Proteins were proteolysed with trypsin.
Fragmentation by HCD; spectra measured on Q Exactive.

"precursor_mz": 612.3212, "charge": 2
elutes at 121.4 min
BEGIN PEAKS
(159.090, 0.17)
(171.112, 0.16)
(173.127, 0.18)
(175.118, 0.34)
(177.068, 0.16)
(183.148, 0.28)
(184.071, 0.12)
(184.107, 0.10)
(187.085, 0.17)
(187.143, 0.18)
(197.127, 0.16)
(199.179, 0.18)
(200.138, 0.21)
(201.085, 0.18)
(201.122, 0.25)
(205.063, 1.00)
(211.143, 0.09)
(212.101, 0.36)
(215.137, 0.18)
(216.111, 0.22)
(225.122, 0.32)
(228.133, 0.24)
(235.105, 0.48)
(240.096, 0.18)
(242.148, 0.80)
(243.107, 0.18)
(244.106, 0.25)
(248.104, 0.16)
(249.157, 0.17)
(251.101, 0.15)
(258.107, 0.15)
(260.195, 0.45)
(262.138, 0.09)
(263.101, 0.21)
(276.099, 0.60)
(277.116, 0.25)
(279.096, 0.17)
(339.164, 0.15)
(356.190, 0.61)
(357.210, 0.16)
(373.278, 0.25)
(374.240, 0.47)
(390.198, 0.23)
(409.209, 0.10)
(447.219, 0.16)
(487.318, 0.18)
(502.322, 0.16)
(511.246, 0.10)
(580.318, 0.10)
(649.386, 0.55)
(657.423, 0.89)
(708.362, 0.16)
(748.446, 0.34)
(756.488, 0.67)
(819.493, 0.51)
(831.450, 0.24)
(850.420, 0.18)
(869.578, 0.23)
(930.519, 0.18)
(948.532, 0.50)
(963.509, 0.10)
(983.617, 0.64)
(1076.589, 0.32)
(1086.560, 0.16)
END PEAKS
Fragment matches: {"177.068": "a2", "205.063": "b2", "212.101": "b3-CH4SO", "240.096": "internal-GAE-H2O", "248.104": "a3", "258.107": "internal-GAE", "260.195": "y2", "276.099": "b3", "373.278": "y3", "390.198": "internal-FEL", "447.219": "internal-EAVF", "502.322": "y4", "511.246": "b6-CH4SO", "580.318": "prec-CH4SO++", "649.386": "y5", "819.493": "y7", "930.519": "y8-H2O", "948.532": "y8", "1076.589": "y10"}
Rank 1: M[Oxidation]GAEAVFELLK (99%)
Modified residues: oxidation on M1 | Bonds covered: 8 of 10 | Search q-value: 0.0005 | Order taken from the database: A5-V6, L10-K11